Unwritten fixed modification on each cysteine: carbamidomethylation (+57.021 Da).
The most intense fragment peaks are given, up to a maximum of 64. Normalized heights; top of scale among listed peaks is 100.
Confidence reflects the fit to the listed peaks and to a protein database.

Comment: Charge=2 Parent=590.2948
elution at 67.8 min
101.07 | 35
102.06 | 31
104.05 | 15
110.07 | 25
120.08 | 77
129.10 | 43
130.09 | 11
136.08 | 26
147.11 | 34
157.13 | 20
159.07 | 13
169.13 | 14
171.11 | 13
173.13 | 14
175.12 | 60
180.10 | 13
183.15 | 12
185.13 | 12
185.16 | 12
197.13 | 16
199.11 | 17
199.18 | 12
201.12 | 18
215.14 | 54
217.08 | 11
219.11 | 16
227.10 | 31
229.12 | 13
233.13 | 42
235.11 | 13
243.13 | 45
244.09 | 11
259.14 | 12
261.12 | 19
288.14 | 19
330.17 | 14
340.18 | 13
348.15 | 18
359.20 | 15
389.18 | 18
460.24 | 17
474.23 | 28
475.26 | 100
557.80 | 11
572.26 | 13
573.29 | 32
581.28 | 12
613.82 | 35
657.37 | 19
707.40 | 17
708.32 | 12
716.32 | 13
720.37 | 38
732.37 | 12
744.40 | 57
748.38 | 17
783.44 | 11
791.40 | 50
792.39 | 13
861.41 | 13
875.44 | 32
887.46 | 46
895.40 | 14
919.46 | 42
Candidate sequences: {"M[Oxidation]LQAFVSPDR": "99%"}
Calculated monoisotopic mass: 1178.5754 Da; Error: -0.3 ppm; Explained intensity: 31%; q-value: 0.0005; Protein: 2-oxoadipate dioxygenase/decarboxylase (RL4587, Q1MAG8); Taxon: Rhizobium johnstonii; Neutral mass: 1178.575 Da; Termini: one end was not made by the enzyme
Fragment annotation:
y1	175.12
y4	474.23
y5	573.29
y6	720.37
y7	791.40
y8	919.46
y8 2+	460.24
b2	261.12
b3	389.18
b2-CH4SO	197.13
a2	233.13
imm Q	101.07
imm M	104.05
imm F	120.08

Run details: Protein digestion was performed with trypsin. MS/MS on Orbitrap Exploris 480, fragmentation by HCD.